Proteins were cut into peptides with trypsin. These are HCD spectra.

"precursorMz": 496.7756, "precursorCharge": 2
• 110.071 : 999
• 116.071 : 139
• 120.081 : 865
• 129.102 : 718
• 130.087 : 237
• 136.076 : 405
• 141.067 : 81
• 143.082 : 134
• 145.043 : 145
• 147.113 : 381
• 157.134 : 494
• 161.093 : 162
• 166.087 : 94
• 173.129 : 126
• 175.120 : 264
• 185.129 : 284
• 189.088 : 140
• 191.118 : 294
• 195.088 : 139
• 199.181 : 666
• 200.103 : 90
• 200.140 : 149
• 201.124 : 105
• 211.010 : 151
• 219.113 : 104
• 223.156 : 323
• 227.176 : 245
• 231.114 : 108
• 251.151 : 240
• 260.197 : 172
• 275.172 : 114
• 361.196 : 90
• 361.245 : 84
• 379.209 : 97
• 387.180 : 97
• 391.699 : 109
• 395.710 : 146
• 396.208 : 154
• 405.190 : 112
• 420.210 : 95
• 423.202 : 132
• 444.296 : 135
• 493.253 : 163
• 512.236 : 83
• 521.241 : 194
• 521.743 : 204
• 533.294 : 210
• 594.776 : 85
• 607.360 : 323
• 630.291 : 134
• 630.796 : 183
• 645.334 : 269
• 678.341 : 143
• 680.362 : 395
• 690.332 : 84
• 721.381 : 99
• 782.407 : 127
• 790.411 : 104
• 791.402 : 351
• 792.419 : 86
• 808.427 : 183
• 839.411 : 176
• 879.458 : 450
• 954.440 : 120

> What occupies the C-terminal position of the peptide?
That is lysine (K).

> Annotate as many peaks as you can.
{"y1": 147.11, "y2": 260.20, "y3": 361.25, "y5": 533.29, "y6": 680.36, "y7": 808.43, "y8": 879.46, "b2": 185.13, "y1-H2O": 129.10, "y1-NH3": 130.09, "y7-H2O": 790.41, "y7-H2O(2+)": 395.71, "a2": 157.13, "Imm-F": 120.08}

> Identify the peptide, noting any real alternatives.
IAQFGDTLK
How sure: 0.99

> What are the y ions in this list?
y1, y2, y3, y5, y6, y7 and y8.

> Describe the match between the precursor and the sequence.
Theory gives m/z 496.7742; the error is then +2.8 ppm.

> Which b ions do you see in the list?
b2.